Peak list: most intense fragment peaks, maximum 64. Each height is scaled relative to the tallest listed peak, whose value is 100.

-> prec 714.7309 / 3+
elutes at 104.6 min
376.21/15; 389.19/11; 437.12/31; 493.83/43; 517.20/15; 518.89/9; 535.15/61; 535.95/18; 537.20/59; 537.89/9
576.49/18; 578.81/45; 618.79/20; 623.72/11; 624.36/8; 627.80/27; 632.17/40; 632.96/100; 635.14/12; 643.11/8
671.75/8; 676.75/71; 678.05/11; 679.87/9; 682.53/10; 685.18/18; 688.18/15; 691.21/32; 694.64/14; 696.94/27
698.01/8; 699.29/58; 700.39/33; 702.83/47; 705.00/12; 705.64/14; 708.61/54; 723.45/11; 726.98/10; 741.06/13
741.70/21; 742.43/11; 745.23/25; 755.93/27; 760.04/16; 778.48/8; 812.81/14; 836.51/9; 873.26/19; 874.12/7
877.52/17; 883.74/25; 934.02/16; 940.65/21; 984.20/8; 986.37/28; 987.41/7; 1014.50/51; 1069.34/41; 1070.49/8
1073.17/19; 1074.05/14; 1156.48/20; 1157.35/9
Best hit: [TMT6plex]-GMIDNLLSPNLIDGALTR
Confidence: fairly high, 90%
Also possible: n/a
PTMs: a TMT 6/10/11-plex tag on the N-terminus
Formula: C90[13C]4H161N24[15N]O29S
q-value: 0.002
Protein's organism: Mus musculus
Neutral mass: 2141.171 Da
Residues whose order the peaks leave open: G1-L6, P9-L11, G14-A15, T17-R18
Labelled peaks: y3 at 389.19, y5 at 517.20, y6 at 632.17, y7 at 745.23, y10 at 1069.34, y10++ at 535.15, y11 at 1156.48, y11++ at 578.81, y12++ at 635.14, b6 at 873.26, b7 at 986.37, b11++ at 699.29, b12++ at 755.93, b15++ at 877.52, b16++ at 934.02, precursor-H2O+++ at 708.61, b6 M+1 at 874.12, b7 M+1 at 987.41, y10 M+1 at 1070.49, y11 M+1 at 1157.35

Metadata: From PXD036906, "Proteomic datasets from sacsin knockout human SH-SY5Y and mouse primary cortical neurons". The sample derives from Mus musculus. Proteins were subjected to digestion with trypsin. Fragmentation technique: CID. MS2 resolution: low (0.5 m/z tolerance).